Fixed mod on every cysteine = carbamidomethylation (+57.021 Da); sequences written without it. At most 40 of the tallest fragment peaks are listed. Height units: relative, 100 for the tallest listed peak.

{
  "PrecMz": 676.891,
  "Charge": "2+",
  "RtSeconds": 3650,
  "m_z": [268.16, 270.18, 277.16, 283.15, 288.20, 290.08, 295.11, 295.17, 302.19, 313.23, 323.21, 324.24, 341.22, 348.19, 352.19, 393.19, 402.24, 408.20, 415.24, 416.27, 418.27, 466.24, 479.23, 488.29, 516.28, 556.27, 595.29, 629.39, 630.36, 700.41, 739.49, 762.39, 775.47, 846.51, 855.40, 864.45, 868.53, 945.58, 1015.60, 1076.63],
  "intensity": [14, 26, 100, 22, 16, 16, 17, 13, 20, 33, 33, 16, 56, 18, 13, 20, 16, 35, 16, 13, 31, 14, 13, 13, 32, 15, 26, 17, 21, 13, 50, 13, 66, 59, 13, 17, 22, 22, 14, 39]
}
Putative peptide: LYMVAPFLTGLK [90%]
Modifications: none; Chemical formula: C66H105N13O15S; Calculated mass: 1351.7574 Da; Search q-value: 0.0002; Taxon: Hordeum vulgare
Fragment assignments:
  277.16 b2
  775.47 y7
  846.51 y8
  1076.63 y10
  408.20 b3
  516.28 internal PFLTG
  418.27 y4
  945.58 y9
  415.24 y8-NH3^2+
  268.16 internal VAP

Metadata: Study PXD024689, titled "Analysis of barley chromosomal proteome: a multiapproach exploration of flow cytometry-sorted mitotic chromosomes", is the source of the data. Organism: Hordeum vulgare. Digestion protease: trypsin. The peptides were measured on maXis.